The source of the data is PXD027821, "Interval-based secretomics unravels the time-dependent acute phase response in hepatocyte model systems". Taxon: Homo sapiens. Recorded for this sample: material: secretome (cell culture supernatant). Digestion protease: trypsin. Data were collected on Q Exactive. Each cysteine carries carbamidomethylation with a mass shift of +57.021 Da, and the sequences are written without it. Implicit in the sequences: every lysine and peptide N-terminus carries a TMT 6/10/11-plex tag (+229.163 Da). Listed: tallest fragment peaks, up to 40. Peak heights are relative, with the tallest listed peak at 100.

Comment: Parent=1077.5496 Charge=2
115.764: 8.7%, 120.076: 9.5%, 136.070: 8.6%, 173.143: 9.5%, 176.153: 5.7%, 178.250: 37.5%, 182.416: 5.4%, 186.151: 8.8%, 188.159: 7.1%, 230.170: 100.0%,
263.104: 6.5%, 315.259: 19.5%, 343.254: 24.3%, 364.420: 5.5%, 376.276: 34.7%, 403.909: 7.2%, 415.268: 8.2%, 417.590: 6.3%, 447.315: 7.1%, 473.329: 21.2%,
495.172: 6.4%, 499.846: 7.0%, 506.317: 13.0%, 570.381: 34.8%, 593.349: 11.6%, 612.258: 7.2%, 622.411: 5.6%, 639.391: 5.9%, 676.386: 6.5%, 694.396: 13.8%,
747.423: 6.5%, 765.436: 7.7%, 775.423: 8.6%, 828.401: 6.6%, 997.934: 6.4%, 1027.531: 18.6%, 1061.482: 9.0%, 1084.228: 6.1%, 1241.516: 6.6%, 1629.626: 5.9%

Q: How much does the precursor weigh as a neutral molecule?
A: Evaluating 2 × (m/z − 1.00728) gives 2153.085 Da.

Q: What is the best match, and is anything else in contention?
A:
1. IYSTAFDYFSCPPK (0.99)

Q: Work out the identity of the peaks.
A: 376.28 -> y1 | 473.33 -> y2 | 570.38 -> y3 | 343.25 -> b1 | 506.32 -> b2 | 593.35 -> b3 | 694.40 -> b4 | 765.44 -> b5 | 1027.53 -> b7 | 676.39 -> b4-H2O | 747.42 -> b5-H2O | 315.26 -> a1 | 230.17 -> cleaved tag

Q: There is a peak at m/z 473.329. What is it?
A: m/z 473.329, ion y2, the last 2 residues (PK), charge 1+.

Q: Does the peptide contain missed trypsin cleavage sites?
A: The peptide contains none.